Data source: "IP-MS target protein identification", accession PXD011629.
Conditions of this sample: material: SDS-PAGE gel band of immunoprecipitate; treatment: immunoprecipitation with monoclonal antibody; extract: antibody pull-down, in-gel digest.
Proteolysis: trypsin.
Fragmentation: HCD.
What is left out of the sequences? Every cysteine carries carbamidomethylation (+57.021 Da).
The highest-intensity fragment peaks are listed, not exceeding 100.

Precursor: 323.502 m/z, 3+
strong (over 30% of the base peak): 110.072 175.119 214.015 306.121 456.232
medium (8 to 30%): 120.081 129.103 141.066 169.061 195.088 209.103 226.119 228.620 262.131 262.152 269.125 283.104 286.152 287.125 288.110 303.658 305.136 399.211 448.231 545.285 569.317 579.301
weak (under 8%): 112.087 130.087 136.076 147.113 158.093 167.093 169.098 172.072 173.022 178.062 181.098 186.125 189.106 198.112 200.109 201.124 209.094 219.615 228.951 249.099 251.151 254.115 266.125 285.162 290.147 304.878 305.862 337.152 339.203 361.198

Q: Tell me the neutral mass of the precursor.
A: M = (m/z − 1.00728) × 3 = 967.484 Da.

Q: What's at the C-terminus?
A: Arginine, R.

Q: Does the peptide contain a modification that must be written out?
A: The answer is no.

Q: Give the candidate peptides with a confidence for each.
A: EGNVLGHSR (99%)

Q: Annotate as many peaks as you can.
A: y(4) at 456.232, Imm-H at 110.072, y(1) at 175.119, y(5) at 569.317, b(2)-H2O at 169.061, y(2) at 262.152, y(4)^2 at 228.620, b(3)-H2O at 283.104, y(3) at 399.211, y(3)^2 at 200.109, Imm-R-NH3 at 112.087, y(1)-NH3 at 158.093, y(4)-H2O^2 at 219.615, y(5)^2 at 285.162

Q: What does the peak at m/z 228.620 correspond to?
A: For m/z 228.620, the assignment is y(4)^2: the last 4 residues (GHSR), charge 2+.

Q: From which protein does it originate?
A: Sideroflexin-4 (SFXN4, Q6P4A7, Homo sapiens), residues 231 to 239.

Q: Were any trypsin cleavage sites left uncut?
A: No missed cleavages.